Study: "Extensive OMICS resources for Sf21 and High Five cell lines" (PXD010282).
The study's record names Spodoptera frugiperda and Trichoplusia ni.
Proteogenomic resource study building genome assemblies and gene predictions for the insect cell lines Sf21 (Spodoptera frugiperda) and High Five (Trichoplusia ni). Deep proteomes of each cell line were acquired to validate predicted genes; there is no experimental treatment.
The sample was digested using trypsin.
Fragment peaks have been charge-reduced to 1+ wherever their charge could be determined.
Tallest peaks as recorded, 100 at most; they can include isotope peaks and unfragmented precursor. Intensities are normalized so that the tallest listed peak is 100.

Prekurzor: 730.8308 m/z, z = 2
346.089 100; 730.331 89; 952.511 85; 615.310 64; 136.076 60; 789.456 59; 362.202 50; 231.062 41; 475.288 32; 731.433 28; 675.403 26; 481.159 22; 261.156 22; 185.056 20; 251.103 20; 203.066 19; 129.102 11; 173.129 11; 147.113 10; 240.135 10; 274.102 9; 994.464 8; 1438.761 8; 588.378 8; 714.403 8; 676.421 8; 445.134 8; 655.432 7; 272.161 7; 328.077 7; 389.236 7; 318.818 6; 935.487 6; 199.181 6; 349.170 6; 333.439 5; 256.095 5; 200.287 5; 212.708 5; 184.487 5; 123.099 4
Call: DDDYYNSLLTNK
Conf.: almost certain
Theoretical neutral mass: 1459.6467 Da; Precursor mass error: +0.2 ppm; From protein: Phosphatidylserine decarboxylase proenzyme, mitochondrial (LOC113509045, A0A7E5X5Q1); Residues: 207-218; Observed mass: 1459.647 Da
Fragment assignments:
b3: 346.089
y8: 952.511
imm(Y): 136.076
y3: 362.202
b2: 231.062
y4: 475.288
y6: 675.403
y2: 261.156
a2: 203.066
y1-H2O: 129.102
y1: 147.113
y5: 588.378
b3-H2O: 328.077
y8-NH3: 935.487